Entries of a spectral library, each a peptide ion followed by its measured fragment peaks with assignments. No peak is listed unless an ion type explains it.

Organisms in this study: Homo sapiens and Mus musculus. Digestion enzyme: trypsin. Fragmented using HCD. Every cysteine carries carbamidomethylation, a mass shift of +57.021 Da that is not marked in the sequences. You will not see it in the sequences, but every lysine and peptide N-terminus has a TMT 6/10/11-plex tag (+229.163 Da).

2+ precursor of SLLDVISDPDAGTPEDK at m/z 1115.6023
(213.087 44) [int DP],(230.170 648) [tag ion],(284.122 20) [int PDA],(289.207 57) [a1],(317.202 240) [b1],(342.131 31) [int PED]
(376.275 647) [y1],(402.290 112) [a2],(430.286 297) [b2],(491.302 122) [y2],(543.369 174) [b3],(658.395 999) [b4]
(717.396 502) [y4],(729.465 43) [a5],(757.463 327) [b5],(818.448 57) [y5],(870.543 122) [b6],(875.472 93) [y6]
(939.575 28) [b7-H2O],(946.500 149) [y7],(957.573 51) [b7],(1054.606 41) [b8-H2O],(1072.599 234) [b8],(1073.606 241) [b8 13C]
(1140.568 59) [y9-H2O],(1158.578 253) [y9],(1159.579 282) [y9 13C]
Estimated probability: 90%

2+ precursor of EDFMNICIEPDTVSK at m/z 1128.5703
(133.043 25) [imm. C(cam)],(230.170 999) [tag ion],(246.089 34) [int MN],(274.122 33) [int IC],(296.122 30) [int PDT-H2O],(314.134 51) [int PDT]
(331.218 105) [a1],(359.212 157) [b1],(376.276 528) [y1],(403.163 32) [int CIE],(463.309 391) [y2],(474.240 731) [b2]
(593.313 100) [a3],(621.308 321) [b3],(663.424 302) [y4],(752.348 234) [b4],(778.459 34) [y5],(838.395 102) [a5]
(866.391 489) [b5],(875.502 513) [y6],(951.479 96) [a6],(979.472 161) [b6],(986.529 60) [y7-H2O],(987.538 68) [y7-H2O 13C]
(1004.545 159) [y7],(1117.622 60) [y8],(1118.633 74) [y8 13C],(1139.501 186) [b7],(1140.506 198) [b7 13C],(1277.658 113) [y9]
(1278.653 114) [y9 13C],(1364.617 35) [b9-NH3],(1381.621 88) [b9]
Estimated probability: 99%

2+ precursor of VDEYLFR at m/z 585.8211
(120.080 339) [imm. F],(136.075 242) [imm. Y],(158.092 218) [y1-NH3],(175.118 999) [y1],(230.169 826) [tag ion],(301.244 183) [a1]
(305.159 258) [y2-NH3],(322.186 226) [y2],(329.239 207) [b1],(408.140 187) [int DEY],(444.264 700) [b2],(545.310 138) [a3]
(573.308 554) [b3],(598.332 289) [y4],(708.379 228) [a4],(727.375 468) [y5],(736.370 989) [b4],(821.461 179) [a5]
(842.399 189) [y6],(849.453 450) [b5]
Estimated probability: 99%

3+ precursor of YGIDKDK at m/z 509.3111
(230.169 999) [tag ion],(365.238 107) [a1],(376.274 603) [y1],(393.232 156) [b1],(424.783 525) [y3^2+],(450.252 94) [b2]
(473.290 42) [y2-H2O],(482.297 73) [y4^2+],(491.301 107) [y2],(518.310 33) [b5^2+],(535.341 44) [a3],(538.836 31) [y5^2+]
(563.335 60) [b3],(567.347 319) [y6^2+],(575.827 254) [b6^2+],(678.363 324) [b4],(963.582 28) [y4]
Estimated probability: 99%